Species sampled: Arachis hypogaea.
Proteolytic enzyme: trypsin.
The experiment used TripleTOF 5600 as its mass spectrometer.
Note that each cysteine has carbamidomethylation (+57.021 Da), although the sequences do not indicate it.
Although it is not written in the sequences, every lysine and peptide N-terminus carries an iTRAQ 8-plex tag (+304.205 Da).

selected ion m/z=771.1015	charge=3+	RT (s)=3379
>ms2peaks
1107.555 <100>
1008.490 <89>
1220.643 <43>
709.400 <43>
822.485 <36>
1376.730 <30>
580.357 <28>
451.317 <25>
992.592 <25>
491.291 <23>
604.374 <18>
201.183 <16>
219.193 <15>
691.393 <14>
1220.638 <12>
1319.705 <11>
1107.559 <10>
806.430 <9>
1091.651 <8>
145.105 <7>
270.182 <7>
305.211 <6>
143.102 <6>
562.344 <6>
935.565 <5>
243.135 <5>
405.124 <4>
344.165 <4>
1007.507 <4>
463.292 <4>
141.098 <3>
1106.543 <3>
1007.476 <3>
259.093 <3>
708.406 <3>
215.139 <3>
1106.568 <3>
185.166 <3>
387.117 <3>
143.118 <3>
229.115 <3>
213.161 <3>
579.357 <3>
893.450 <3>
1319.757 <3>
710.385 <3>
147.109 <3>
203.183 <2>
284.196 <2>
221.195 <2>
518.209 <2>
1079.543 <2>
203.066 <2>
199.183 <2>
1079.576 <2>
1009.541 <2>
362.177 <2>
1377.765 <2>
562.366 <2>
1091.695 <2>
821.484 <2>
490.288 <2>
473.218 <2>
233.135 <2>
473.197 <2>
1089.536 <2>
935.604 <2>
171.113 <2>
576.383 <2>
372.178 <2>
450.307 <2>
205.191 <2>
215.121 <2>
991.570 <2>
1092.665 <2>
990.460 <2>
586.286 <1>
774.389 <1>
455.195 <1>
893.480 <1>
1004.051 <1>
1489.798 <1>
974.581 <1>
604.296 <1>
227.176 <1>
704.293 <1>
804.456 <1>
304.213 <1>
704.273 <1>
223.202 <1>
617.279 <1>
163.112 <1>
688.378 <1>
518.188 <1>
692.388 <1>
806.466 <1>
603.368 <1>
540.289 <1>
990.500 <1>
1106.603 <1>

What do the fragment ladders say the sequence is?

A precursor at m/z 771.1015 with charge 3+ means a neutral mass of 2310.283 Da.

Beginning at water plus a proton (19.018), read the y ions from the C-terminus:
y1 451.317: +432.299 = K(+304.21)
y2 580.357: +129.040 = E
y3 709.400: +129.043 = E
y4 822.485: +113.085 = L/I
y5 935.565: +113.080 = L/I
y6 992.592: +57.027 = G
y7 1091.651: +99.059 = V
Gap between the last y ion and the whole peptide (MH+): 1219.64 = an open gap

In the b series, reading runs from the N-terminus and begins at a proton (1.007):
b1 491.291: +490.284 = W with the terminal +304.21
b2 604.374: +113.083 = L/I
b4 806.430: +202.056 = perhaps D + S (order unknown)
b6 1008.490: +202.060 = perhaps A + M, or D + S (order unknown)
b7 1107.559: +99.069 = V
b8 1220.643: +113.084 = L/I
b9 1319.705: +99.062 = V
b10 1376.730: +57.025 = G
b11 1489.798: +113.068 = L/I

Putting the steps together: WL[gap 202.056][gap 202.060]VLVGLLEEK. This is not a full sequence. I and L are not distinguished.

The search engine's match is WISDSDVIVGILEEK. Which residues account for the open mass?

Gap 202.056 -> SD (202.059)
Gap 202.060 -> SD (202.059)
The whole peptide comes to 2310.293 Da, against 2310.283 measured.

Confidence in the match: 0.99
Labelled peaks: 143.118 internal-GI-28, 171.113 internal-GI, 185.166 internal-VI-28, 203.066 internal-SD, 213.161 internal-VI, 215.139 internal-LE-28, 227.176 internal-IL, 243.135 internal-LE, 259.093 internal-EE, 270.182 internal-IVG, 284.196 internal-GIL, 305.211 intact tag, 405.124 internal-SDSD, 451.317 y1, 463.292 a1, 491.291 b1, 562.344 y2-18, 576.383 a2, 580.357 y2, 604.374 b2, 691.393 y3-18, 709.400 y3, 806.430 b4, 822.485 y4, 935.565 y5, 974.581 y6-18, 992.592 y6, 1008.490 b6, 1089.536 b7-18, 1091.651 y7, 1107.559 b7, 1220.643 b8, 1319.705 b9, 1376.730 b10, 1489.798 b11